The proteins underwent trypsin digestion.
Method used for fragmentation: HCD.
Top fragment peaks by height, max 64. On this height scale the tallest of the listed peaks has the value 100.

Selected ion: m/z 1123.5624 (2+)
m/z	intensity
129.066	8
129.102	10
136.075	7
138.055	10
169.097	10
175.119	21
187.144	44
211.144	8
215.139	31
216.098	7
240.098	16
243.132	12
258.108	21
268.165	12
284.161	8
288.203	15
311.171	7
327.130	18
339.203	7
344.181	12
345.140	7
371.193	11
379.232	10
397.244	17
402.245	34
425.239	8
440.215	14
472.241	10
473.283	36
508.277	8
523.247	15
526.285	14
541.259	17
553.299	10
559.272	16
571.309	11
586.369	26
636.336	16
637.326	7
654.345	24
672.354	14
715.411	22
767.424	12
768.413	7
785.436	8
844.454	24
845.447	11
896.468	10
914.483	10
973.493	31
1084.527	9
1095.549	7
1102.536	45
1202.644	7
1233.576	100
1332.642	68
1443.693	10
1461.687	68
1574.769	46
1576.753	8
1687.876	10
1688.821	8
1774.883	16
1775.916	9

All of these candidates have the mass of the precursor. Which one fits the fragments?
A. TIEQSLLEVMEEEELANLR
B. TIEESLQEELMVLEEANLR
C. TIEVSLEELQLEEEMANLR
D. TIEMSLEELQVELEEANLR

Option A.

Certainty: 99%
Peak annotations:
m/z 175.119: y1
m/z 288.203: y2
m/z 402.245: y3
m/z 473.283: y4
m/z 586.369: y5
m/z 715.411: y6
m/z 844.454: y7
m/z 973.493: y8
m/z 1102.536: y9
m/z 1233.576: y10
m/z 1332.642: y11
m/z 1461.687: y12
m/z 1574.769: y13
m/z 1774.883: y15
m/z 215.139: b2
m/z 344.181: b3
m/z 472.241: b4
m/z 559.272: b5
m/z 672.354: b6
m/z 785.436: b7
m/z 914.483: b8
m/z 1084.527: y9-H2O
m/z 541.259: b5-H2O
m/z 654.345: b6-H2O
m/z 767.424: b7-H2O
m/z 768.413: b7-NH3
m/z 896.468: b8-H2O
m/z 187.144: a2
m/z 216.098: int(QS)
m/z 240.098: int(EQ-H2O)
m/z 243.132: int(IE)
m/z 258.108: int(EQ)
m/z 327.130: int(EQS-H2O)
m/z 345.140: int(EQS)
m/z 371.193: int(IEQ)